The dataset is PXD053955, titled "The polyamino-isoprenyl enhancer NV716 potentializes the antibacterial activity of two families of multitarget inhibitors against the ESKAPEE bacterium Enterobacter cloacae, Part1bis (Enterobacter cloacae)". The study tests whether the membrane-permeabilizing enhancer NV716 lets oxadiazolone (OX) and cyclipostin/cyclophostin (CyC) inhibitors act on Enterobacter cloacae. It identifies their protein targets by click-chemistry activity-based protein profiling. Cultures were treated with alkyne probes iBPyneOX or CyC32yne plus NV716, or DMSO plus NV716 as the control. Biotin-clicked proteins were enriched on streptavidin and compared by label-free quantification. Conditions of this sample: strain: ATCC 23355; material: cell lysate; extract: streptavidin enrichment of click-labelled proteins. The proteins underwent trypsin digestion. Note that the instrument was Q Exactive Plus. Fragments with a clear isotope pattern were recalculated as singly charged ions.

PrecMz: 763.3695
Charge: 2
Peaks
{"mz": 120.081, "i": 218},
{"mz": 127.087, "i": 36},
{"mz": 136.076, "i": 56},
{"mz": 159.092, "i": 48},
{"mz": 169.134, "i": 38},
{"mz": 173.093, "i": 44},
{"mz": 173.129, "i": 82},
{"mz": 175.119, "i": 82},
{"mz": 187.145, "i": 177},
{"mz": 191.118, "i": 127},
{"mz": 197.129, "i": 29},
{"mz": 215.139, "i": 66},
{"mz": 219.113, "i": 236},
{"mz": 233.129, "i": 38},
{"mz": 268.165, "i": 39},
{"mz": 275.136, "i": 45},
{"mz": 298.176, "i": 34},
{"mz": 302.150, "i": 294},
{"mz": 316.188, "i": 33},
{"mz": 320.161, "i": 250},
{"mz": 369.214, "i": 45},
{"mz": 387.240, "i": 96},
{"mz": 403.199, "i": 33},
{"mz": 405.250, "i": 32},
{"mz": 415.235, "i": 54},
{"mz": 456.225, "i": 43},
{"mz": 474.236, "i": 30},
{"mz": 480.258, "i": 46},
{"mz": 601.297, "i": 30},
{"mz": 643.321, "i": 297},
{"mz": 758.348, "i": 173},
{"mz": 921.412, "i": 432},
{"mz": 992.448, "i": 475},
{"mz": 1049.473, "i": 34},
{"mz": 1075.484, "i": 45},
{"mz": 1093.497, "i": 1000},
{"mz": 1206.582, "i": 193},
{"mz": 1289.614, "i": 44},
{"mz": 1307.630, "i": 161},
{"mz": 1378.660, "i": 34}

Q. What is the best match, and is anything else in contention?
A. FATITAYDYSFAR
How sure: 0.99

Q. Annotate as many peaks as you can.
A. 120.081 Imm-F, 136.076 Imm-Y, 173.093 internal AT, 175.119 y1, 187.145 internal TI-CO, 191.118 a2, 197.129 internal TI-H2O, 215.139 internal TI, 219.113 b2, 298.176 internal TIT-H2O, 302.150 b3-H2O, 316.188 internal TIT, 320.161 b3, 415.235 b4-H2O, 480.258 y4, 643.321 y5, 758.348 y6, 921.412 y7, 992.448 y8, 1075.484 y9-H2O, 1093.497 y9, 1206.582 y10, 1289.614 y11-H2O, 1307.630 y11, 1378.660 y12

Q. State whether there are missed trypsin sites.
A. Missed cleavages: none.

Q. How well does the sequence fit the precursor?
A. Since the calculated m/z is 763.3697, the error works out to -0.3 ppm.